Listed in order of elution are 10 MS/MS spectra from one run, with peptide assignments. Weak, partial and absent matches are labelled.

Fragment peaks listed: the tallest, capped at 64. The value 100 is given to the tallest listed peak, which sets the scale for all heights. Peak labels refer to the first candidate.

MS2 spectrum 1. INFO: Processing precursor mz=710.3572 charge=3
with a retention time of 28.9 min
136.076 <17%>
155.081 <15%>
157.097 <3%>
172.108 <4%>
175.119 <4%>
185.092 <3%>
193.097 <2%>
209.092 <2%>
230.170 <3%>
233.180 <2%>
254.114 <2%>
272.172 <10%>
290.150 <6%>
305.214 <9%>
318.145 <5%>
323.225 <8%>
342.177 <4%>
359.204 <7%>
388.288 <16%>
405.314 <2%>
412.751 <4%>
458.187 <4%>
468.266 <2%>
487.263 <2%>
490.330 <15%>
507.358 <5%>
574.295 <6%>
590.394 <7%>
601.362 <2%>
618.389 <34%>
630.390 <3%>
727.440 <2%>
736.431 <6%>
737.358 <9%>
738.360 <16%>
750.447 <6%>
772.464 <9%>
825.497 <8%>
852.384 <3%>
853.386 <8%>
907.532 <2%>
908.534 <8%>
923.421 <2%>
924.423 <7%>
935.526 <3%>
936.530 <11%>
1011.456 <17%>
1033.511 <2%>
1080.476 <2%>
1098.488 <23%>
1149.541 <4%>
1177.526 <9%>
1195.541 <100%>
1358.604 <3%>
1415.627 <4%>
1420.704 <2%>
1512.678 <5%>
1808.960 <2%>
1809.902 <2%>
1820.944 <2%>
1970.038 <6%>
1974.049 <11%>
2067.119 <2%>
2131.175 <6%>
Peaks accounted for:
175.12	y1+ +R
359.20	y3+ +PS
487.26	y4+ +Q
574.30	y5+ +S
737.36	y6+ +Y
852.38	y7+ +D
923.42	y8+ +A
490.33	b2+ +K[TMTpro]G
618.39	b3+ +Q
772.46	b5+ +PG
935.53	b6+ +Y
468.27	b6++
342.18	y3-NH3+
601.36	b3-NH3+
405.31	a1+
590.39	a3+
907.53	a6+
318.15	PGY internal
458.19	PSSAD internal
136.08	imm. Y
305.21	tag ion
Candidate sequences:
1. K[TMTpro]GQPGYPSSADYSQPSR (0.95)
Molecular formula: C86[13C]7H142N24[15N]2O31; Error: -0.6 ppm; Backbone bonds with an ion: 11 of 16; Observed mass: 2128.050 Da

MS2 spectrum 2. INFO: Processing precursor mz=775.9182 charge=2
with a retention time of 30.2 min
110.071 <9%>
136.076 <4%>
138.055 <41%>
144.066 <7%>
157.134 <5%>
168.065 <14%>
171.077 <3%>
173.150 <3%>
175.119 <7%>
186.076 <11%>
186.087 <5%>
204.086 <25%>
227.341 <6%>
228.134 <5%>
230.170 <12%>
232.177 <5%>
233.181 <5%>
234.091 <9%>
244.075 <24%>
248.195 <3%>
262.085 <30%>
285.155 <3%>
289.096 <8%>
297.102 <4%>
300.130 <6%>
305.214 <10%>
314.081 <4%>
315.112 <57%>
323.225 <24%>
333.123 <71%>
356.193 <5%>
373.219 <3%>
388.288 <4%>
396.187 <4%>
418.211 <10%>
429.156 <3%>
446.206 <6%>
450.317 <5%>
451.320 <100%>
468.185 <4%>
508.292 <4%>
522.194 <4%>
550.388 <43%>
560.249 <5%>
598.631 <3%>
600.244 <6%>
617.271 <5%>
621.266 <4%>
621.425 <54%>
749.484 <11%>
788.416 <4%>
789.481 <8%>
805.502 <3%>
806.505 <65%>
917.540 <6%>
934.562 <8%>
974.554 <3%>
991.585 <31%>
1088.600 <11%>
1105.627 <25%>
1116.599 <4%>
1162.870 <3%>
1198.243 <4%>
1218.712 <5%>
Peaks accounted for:
451.32	y1+ +K[TMTpro]
550.39	y2+ +V
621.43	y3+ +A
749.48	y4+ +Q
806.51	y5+ +G
934.56	y6+ +Q
991.59	y7+ +G
1105.63	y8+ +N
1218.71	y9+ +I
262.09	b2+ +C[Carbamidomethyl]T
333.12	b3+ +A
446.21	b4+ +I
560.25	b5+ +N
617.27	b6+ +G
789.48	y5-NH3+
917.54	y6-NH3+
974.55	y7-NH3+
1088.60	y8-NH3+
244.08	b2-H2O+
315.11	b3-H2O+
600.24	b6-NH3+
234.09	a2+
418.21	a4+
186.09	GQ internal
228.13	IN internal
285.16	ING internal
300.13	NGQ internal
356.19	AING internal
305.21	tag ion
Candidate sequences:
1. C[Carbamidomethyl]TAINGQGQAVK[TMTpro] (0.99)
Molecular formula: C58[13C]7H112N18[15N]2O21S; Error: +0.7 ppm; Backbone bonds with an ion: 10 of 11; Observed mass: 1549.822 Da

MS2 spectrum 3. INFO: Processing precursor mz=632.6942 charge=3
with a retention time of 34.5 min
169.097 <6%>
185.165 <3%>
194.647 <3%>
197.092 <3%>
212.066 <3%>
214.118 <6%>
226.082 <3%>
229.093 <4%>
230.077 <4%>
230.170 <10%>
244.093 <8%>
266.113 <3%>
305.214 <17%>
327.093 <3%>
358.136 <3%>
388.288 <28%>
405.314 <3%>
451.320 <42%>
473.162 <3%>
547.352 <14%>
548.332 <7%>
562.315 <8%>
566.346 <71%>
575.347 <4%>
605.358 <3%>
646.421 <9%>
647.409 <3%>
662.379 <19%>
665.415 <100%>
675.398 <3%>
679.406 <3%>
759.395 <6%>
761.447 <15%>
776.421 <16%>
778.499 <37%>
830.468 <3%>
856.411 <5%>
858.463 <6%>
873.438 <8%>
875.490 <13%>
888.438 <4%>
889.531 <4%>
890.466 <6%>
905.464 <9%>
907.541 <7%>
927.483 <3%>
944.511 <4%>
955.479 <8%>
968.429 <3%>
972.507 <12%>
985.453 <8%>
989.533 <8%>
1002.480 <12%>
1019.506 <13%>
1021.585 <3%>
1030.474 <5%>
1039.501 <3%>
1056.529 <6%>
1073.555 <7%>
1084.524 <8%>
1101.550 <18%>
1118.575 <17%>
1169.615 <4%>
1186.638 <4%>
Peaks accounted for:
451.32	y1+ +K[TMTpro]
566.35	y2+ +D
665.42	y3+ +V
778.50	y4+ +I
907.54	y5+ +E
1021.59	y6+ +N
214.12	b2+ +VN
646.42	b3+ +K[TMTpro]
761.45	b4+ +D
875.49	b5+ +N
989.53	b6+ +N
1118.58	b7+ +E
548.33	y2-H2O+
647.41	y3-H2O+
889.53	y5-H2O+
197.09	b2-NH3+
858.46	b5-NH3+
972.51	b6-NH3+
1101.55	b7-NH3+
226.08	NE-H2O internal
229.09	NN internal
230.08	DN internal
244.09	NE internal
358.14	NNE internal
473.16	DNNE internal
547.35	NK[TMTpro] internal
662.38	NK[TMTpro]D internal
776.42	NK[TMTpro]DN internal
305.21	tag ion
Candidate sequences:
1. VNK[TMTpro]DNNEIVDK[TMTpro] (0.99)
Molecular formula: C69[13C]14H140N18[15N]4O27; Error: -0.1 ppm; Backbone bonds with an ion: 9 of 10; Observed mass: 1895.061 Da

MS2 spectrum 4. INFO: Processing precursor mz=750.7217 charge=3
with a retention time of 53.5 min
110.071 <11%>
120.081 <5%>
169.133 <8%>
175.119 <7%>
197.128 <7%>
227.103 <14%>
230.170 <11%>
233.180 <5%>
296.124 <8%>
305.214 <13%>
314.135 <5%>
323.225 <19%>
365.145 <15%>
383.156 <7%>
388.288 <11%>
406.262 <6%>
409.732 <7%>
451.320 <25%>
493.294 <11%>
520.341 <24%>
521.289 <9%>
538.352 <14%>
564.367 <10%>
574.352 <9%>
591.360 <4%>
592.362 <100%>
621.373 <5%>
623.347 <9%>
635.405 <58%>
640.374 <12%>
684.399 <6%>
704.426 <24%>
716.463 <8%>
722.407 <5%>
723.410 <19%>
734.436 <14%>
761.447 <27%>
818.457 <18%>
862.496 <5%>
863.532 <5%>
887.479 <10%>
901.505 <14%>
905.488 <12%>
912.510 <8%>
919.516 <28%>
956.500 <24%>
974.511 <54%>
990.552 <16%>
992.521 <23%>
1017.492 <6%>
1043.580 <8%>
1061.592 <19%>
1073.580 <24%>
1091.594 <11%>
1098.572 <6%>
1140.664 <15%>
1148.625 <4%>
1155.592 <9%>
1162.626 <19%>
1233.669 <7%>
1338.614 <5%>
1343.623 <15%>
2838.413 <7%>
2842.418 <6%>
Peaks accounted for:
451.32	y1+ +K[TMTpro]
538.35	y2+ +S
635.41	y3+ +P
1017.49	y7+
406.26	b1+ +[TMTpro]-T
493.29	b2+ +S
592.36	b3+ +V
818.46	b5+ +PE
905.49	b6+ +S
992.52	b7+ +S
1091.59	b8+ +V
1162.63	b9+ +A
1233.67	b10+ +A
520.34	y2-H2O+
704.43	y4-H3PO4+
761.45	y5-H3PO4+
862.50	y6-H3PO4+
919.52	y7-H3PO4+
990.55	y8-H3PO4+
1061.59	y9-H3PO4+
574.35	b3-H2O+
887.48	b6-H2O+
974.51	b7-H2O+
1073.58	b8-H2O+
564.37	a3+
169.13	VP-CO internal
197.13	VP internal
227.10	PE internal
296.12	PES-H2O internal
314.14	PES internal
305.21	tag ion
Candidate sequences:
1. [TMTpro]-TSVPESSVAAGTGS[Phospho]PSK[TMTpro] (0.98)
Molecular formula: C80[13C]14H159N20[15N]4O36P; Error: -0.2 ppm; Backbone bonds with an ion: 12 of 16; Observed mass: 2249.143 Da

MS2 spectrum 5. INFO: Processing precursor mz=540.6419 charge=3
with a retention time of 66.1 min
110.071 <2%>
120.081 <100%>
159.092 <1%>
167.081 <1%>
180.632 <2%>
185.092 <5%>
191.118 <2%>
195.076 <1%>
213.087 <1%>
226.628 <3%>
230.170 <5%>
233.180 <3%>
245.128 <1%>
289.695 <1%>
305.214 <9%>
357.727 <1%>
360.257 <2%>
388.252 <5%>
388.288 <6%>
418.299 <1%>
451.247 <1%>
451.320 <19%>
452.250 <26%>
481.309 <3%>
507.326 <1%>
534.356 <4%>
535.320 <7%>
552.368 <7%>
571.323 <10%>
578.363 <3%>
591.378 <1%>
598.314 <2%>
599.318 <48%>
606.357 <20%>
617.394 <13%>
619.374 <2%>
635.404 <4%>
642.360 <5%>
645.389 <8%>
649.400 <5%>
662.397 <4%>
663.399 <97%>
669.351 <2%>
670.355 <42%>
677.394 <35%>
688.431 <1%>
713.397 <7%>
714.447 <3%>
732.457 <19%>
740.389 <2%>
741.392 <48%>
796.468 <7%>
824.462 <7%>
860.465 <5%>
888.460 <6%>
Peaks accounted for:
451.32	y1+ +K[TMTpro]
552.37	y2+ +T
635.40	y3+ +T[Dehydrated]
732.46	y4+ +P
452.25	b1+ +[TMTpro]-M[Oxidation]
599.32	b2+ +F
670.36	b3+ +A
741.39	b4+ +A
888.46	b5+ +F
534.36	y2-H2O+
617.39	y3-H2O+
714.45	y4-H2O+
357.73	y4-H2O++
535.32	b2-CH4SO+
606.36	b3-CH4SO+
677.39	b4-CH4SO+
824.46	b5-CH4SO+
571.32	a2+
642.36	a3+
713.40	a4+
860.47	a5+
167.08	T[Dehydrated]T-H2O internal
185.09	T[Dehydrated]T internal
245.13	FP internal
120.08	imm. F
305.21	tag ion
Candidate sequences:
1. [TMTpro]-M[Oxidation]FAAFPT[Dehydrated]TK[TMTpro] (0.75)
2. [TMTpro]-M[Oxidation]FAAFPTT[Dehydrated]K[TMTpro] (0.15)
Localization is not certain.
Observed mass: 1618.904 Da

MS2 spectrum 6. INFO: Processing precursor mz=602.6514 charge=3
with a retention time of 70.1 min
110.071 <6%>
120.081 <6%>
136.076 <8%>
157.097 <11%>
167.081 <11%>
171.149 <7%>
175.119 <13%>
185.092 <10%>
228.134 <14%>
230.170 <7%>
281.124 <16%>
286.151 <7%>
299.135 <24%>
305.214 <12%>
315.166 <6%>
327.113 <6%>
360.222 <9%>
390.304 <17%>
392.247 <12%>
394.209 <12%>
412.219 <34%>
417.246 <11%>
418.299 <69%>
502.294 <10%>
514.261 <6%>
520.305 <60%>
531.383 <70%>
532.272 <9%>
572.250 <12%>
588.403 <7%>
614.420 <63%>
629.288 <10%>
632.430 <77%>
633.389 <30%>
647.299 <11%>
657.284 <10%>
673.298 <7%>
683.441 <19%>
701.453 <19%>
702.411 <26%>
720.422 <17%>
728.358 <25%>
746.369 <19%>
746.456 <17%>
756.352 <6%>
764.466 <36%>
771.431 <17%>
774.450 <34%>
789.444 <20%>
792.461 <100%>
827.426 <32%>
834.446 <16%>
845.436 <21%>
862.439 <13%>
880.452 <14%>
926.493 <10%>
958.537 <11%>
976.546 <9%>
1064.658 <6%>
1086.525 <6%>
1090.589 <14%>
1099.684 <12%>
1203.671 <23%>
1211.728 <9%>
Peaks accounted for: none made
Candidate sequences: unknown
Observed mass: 1804.932 Da

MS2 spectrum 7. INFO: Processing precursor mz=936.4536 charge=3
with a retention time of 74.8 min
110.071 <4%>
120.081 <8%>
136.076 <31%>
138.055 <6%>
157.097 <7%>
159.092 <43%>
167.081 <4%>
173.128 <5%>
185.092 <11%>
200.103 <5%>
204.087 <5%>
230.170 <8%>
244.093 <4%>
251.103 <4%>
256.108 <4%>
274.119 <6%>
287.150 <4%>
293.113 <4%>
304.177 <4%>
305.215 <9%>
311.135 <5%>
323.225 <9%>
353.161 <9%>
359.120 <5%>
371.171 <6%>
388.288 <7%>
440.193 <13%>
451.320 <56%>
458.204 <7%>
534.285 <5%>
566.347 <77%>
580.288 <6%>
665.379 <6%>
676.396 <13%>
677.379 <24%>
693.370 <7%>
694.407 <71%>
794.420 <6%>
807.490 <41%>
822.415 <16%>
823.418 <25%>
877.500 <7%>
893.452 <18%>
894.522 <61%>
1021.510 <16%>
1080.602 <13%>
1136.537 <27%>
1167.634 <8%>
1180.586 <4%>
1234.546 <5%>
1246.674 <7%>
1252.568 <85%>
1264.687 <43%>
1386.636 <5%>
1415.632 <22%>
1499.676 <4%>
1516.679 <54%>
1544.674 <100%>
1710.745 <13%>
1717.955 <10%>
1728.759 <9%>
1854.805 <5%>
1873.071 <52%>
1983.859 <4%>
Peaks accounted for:
451.32	y1+ +K[TMTpro]
566.35	y2+ +D
694.41	y3+ +Q
807.49	y4+ +L
894.52	y5+ +S
1080.60	y6+ +W
1167.63	y7+ +S
1264.69	y8+ +P
304.18	b2+ +FR
580.29	b4+ +EF
693.37	b5+ +L
822.42	b6+ +E
893.45	b7+ +A
1021.51	b8+ +Q
1136.54	b9+ +D
676.40	y3-H2O+
677.38	y3-NH3+
877.50	y5-NH3+
1246.67	y8-H2O+
287.15	b2-NH3+
1234.55	b10-NH3+
665.38	a5+
794.42	a6+
157.10	PS-CO internal
167.08	PS-H2O internal
185.09	PS internal
200.10	AQ internal
244.09	QD internal
256.11	SW-H2O internal
274.12	SW internal
293.11	YE internal
353.16	PSW-H2O internal
359.12	QDD internal
371.17	PSW internal
458.20	PSWS internal
120.08	imm. F
136.08	imm. Y
159.09	imm. W
305.22	tag ion
Candidate sequences:
1. FREFLEAQDDYEPSWSLQDK[TMTpro] (0.99)
Molecular formula: C121[13C]7H184N28[15N]2O41; Error: -0.8 ppm; Backbone bonds with an ion: 15 of 19; Observed mass: 2806.339 Da

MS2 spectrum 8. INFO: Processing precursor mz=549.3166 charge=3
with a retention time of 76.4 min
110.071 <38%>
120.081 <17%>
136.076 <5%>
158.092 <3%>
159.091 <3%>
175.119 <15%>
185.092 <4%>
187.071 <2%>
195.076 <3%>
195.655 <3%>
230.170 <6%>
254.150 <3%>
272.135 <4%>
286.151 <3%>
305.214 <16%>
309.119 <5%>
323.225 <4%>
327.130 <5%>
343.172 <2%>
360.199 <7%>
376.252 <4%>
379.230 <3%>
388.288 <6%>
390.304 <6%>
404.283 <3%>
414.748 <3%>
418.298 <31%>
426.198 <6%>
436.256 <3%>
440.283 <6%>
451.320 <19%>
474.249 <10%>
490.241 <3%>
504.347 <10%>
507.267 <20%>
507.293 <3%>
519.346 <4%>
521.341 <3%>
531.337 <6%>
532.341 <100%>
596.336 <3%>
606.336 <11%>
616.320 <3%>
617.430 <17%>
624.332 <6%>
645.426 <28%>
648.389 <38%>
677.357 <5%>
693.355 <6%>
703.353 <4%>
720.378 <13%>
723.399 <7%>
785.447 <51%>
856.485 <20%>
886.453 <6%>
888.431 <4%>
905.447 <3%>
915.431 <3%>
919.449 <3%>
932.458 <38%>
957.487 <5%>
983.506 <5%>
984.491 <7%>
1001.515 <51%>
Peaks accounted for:
175.12	y1+ +R
360.20	y3+ +AN
507.27	y4+ +F
606.34	y5+ +V
720.38	y6+ +N
1001.52	y9+ +PT[Dehydrated]T
418.30	b1+ +[TMTpro]-L
532.34	b2+ +N
645.43	b3+ +I
158.09	y1-NH3+
272.14	y2-NH3+
343.17	y3-NH3+
490.24	y4-NH3+
703.35	y6-NH3+
886.45	y8-H2O+
983.51	y9-H2O+
984.49	y9-NH3+
390.30	a1+
504.35	a2+
617.43	a3+
185.09	T[Dehydrated]T internal
120.08	imm. F
305.21	tag ion
Candidate sequences:
1. [TMTpro]-LNIPT[Dehydrated]TNVFANR (0.45)
2. [TMTpro]-LNIPTT[Dehydrated]NVFANR (0.45)
Localization is not certain.
Observed mass: 1644.928 Da

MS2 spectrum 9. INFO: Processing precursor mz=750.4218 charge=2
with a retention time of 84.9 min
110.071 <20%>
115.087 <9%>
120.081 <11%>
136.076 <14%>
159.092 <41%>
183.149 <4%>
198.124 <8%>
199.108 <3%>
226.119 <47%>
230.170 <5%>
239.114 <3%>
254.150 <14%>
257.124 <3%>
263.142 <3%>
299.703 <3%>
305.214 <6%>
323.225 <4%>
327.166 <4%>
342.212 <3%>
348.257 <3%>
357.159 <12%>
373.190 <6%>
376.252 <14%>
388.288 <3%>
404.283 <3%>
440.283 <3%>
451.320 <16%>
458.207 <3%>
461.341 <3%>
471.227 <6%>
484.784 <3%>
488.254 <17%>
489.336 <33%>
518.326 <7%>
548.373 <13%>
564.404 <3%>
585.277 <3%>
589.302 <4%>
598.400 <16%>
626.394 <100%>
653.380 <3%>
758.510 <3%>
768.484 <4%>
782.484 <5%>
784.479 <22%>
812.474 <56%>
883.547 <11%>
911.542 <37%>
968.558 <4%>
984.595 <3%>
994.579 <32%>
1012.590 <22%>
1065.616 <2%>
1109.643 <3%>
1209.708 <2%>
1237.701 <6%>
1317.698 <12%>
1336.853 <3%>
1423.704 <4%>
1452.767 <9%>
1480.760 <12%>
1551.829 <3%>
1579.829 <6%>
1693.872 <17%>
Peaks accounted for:
263.14	y2+ +ML
488.25	y4+ +PQ
589.30	y5+ +T
376.25	b1+ +[TMTpro]-A
489.34	b2+ +L
626.39	b3+ +H
812.47	b4+ +W
911.54	b5+ +V
1012.59	b6+ +T
1109.64	b7+ +P
1237.70	b8+ +Q
373.19	y3-H2O+
471.23	y4-NH3+
994.58	b6-H2O+
348.26	a1+
461.34	a2+
598.40	a3+
784.48	a4+
883.55	a5+
984.60	a6+
1209.71	a8+
198.12	PQ-CO internal
199.11	TP internal
226.12	PQ internal
327.17	TPQ internal
357.16	PQM internal
458.21	TPQM internal
110.07	imm. H
159.09	imm. W
305.21	tag ion
Candidate sequences:
1. [TMTpro]-ALHWVTPQML (0.99)
Molecular formula: C64[13C]7H111N15[15N]2O16S; Error: -0.0 ppm; Backbone bonds with an ion: 8 of 9; Observed mass: 1498.829 Da

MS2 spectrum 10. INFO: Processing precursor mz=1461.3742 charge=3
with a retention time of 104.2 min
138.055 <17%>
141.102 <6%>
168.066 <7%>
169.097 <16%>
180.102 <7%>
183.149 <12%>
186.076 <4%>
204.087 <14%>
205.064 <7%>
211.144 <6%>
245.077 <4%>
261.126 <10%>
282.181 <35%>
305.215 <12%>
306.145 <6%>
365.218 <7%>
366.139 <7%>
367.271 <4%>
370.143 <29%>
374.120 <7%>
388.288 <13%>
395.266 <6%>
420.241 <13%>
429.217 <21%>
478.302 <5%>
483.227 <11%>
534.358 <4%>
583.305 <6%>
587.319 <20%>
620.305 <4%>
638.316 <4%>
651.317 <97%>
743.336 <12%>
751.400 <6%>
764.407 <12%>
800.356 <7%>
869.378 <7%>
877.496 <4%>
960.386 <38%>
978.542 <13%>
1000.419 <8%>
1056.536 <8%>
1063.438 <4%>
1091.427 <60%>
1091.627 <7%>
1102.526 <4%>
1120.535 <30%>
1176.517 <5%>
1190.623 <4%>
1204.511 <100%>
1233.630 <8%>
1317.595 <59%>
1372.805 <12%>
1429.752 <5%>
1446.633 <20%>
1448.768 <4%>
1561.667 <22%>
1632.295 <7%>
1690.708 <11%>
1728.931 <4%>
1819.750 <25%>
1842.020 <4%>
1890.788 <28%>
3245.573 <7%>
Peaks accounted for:
370.14	y3+ +M[Oxidation]GF
483.23	y4+ +I
651.32	y6+ +PA
764.41	y7+ +L
1120.54	y11+
420.24	b1+ +[TMTpro]-D
583.31	b2+ +Y
743.34	b3+ +C[Carbamidomethyl]
800.36	b4+ +G
960.39	b5+ +C[Carbamidomethyl]
1091.43	b6+ +M
1204.51	b7+ +I
1317.60	b8+ +I
1446.63	b9+ +E
1561.67	b10+ +D
1690.71	b11+ +E
1819.75	b12+ +E
1890.79	b13+ +A
306.15	y3-CH4SO+
587.32	y6-CH4SO+
1056.54	y11-CH4SO+
1102.53	y11-H2O+
3245.57	b23-NH3+
1063.44	a6+
1176.52	a7+
141.10	AP-CO internal
169.10	AP internal
183.15	PI-CO internal
205.06	M[Oxidation]G internal
211.14	PI internal
245.08	ED internal
261.13	IM[Oxidation] internal
282.18	API internal
374.12	EDE internal
395.27	PIAI internal
429.22	PAIM[Oxidation] internal
534.36	TK[TMTpro] internal
305.22	tag ion
Candidate sequences:
1. [TMTpro]-DYC[Carbamidomethyl]GC[Carbamidomethyl]MIIEDEEAPIAITLDDTK[TMTpro]PDGSLPAIM[Oxidation]GF (0.99)
Molecular formula: C178[13C]14H303N39[15N]4O64S4; Error: -0.1 ppm; Backbone bonds with an ion: 18 of 33; Observed mass: 4381.101 Da

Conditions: Species: Rattus norvegicus. Young adult (8 weeks) and aged (70 weeks) rats received ethanol or water by gavage every other day ten times, then were tested for spatial memory and behavioral flexibility. Hippocampal proteomes and phosphoproteomes were compared between ethanol- and water-treated rats within each age group using TMTpro multiplexing, with one plex per age group fractionated into many runs. Sample conditions: material: hippocampus; time: young adult (8 weeks old at start); tmt mix: ethanol gavage and water gavage rats; fraction: 16. The digesting enzyme was trypsin. Measurements were performed with Q Exactive HF as the instrument.